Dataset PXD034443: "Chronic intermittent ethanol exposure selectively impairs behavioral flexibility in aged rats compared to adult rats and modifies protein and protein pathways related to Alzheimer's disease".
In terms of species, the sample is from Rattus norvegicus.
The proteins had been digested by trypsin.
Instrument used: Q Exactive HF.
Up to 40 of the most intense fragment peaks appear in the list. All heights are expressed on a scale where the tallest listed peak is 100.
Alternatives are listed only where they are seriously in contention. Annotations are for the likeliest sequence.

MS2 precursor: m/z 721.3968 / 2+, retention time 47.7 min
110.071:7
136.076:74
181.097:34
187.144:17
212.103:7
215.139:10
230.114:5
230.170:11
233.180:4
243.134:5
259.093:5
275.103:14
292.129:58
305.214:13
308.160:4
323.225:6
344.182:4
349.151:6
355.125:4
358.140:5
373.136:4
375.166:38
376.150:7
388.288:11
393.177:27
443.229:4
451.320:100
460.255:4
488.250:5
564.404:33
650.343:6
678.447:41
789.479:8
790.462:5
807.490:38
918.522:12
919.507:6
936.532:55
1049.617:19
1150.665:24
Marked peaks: y1 +K(tmtpro) 451.32; y2 +I 564.40; y3 +N 678.45; y4 +E 807.49; y5 +E 936.53; y6 +I 1049.62; y7 +T 1150.67; b2 +YQ 292.13; b3 +T 393.18; y4-H2O 789.48; y4-NH3 790.46; y5-H2O 918.52; y5-NH3 919.51; y5-NH3^2 460.26; b2-NH3 275.10; b3-H2O 375.17; b3-NH3 376.15; b4-H2O 488.25; int. TI-CO 187.14; int. QT-H2O 212.10; int. TI 215.14; int. QT 230.11; int. IE 243.13; int. EE 259.09; int. TIE 344.18; int. EEN-H2O 355.13; int. EEN 373.14; immonium Y 136.08; cleaved tag 305.21
Rank 1: YQTIEENIK(tmtpro) 99%
Mods: a TMTpro tag on K9; Chemical formula: C58[13C]7H105N13[15N]2O21; Mass error: +0.4 ppm; Share of listed intensity explained: 87%; Bonds covered: 7 of 8; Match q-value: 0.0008; Species: Rattus norvegicus; Stretches of unproven order: Y1-Q2